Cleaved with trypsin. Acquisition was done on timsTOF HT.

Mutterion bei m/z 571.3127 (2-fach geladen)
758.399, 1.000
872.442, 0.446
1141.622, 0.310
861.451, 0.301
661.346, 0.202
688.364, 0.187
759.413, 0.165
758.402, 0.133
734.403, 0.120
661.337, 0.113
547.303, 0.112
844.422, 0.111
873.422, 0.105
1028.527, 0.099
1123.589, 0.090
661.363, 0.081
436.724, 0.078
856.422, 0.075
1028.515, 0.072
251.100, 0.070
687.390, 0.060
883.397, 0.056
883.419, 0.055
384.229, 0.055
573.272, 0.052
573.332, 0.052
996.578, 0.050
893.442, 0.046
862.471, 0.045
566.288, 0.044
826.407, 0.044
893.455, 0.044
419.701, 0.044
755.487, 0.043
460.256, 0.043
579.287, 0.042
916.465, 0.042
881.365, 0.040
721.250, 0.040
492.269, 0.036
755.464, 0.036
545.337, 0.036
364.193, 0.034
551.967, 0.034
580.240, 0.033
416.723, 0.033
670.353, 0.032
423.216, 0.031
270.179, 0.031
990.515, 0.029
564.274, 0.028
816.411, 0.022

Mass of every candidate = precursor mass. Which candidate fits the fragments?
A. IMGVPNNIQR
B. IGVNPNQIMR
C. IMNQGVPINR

IGVNPNQIMR, choice B.

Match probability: 0.99
What each peak is: 270.179 b3; 436.724 y7^2; 547.303 y4; 661.346 y5; 758.399 y6; 872.442 y7; 1028.527 y9; 1141.622 precursor